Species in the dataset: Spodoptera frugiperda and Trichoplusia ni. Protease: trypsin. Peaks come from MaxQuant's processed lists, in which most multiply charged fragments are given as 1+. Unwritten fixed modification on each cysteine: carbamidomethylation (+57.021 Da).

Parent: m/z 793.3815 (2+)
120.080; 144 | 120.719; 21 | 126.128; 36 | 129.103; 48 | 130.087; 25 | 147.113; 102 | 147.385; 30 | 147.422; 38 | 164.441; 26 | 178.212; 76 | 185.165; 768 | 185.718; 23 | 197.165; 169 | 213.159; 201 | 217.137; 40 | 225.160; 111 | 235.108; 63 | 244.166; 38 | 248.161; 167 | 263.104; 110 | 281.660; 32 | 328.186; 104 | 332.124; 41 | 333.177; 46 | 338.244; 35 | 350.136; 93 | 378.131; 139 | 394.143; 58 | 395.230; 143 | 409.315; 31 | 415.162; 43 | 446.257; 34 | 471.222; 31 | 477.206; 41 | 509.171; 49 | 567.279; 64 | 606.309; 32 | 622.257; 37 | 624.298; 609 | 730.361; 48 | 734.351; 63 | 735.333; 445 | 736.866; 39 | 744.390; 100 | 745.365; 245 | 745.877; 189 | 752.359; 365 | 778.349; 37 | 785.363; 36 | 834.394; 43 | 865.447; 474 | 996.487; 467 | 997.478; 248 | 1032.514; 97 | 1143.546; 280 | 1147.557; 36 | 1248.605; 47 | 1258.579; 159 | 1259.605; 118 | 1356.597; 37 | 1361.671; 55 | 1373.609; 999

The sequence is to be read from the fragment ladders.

Neutral precursor mass: 1584.748 Da, from m/z 793.3815 at charge 2+.

Reading from the C-terminal end, the y series starts at water plus a proton (19.018):
y1 147.113: +128.095 = K
y2 248.161: +101.048 = T
y3 395.230: +147.069 = F
y5 567.279: +172.049 = a gap that fits D + G (order open)
y6 624.298: +57.019 = G
y7 752.359: +128.061 = Q
y8 865.447: +113.088 = L/I
y9 996.487: +131.040 = M
y10 1143.546: +147.059 = F
y11 1258.579: +115.033 = possibly D
y12 1373.609: +115.030 = D
Subtract the last y ion from the whole peptide (MH+): 212.15 = a gap that fits L/I + V (order open)

b series, read from the N-terminus, beginning at a proton (1.007):
b2 213.159: +212.152 = a gap that fits L/I + V (order open)
b3 328.186: +115.027 = D

From these steps alone: {212.152}D{115.033}FMLQG{172.049}FTK. L = Leu or Ile.

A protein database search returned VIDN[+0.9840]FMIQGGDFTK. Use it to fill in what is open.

VI accounts for the 212.152 gap (calc. 212.152).
N[+0.9840] accounts for the 115.033 gap (calc. 115.027).
GD accounts for the 172.049 gap (calc. 172.048).
Total: 1584.749 Da calculated, 1584.748 Da from the precursor.

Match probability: 99%
Fragment matches: y1+ 147.11; y2+ 248.16; y3+ 395.23; y5+ 567.28; y6+ 624.30; y7+ 752.36; y8+ 865.45; y9+ 996.49; y10+ 1143.55; y11+ 1258.58; y12+ 1373.61; b2+ 213.16; b3+ 328.19; y1-H2O+ 129.10; y1-NH3+ 130.09; y7-H2O+ 734.35; y7-NH3+ 735.33; y12-NH3+ 1356.60; a2+ 185.17; internal-N[+0.9840]F-CO 235.11; internal-N[+0.9840]F 263.10; internal-DN[+0.9840]F 378.13; internal-N[+0.9840]FM 394.14; internal-DN[+0.9840]FM 509.17; immonium F 120.08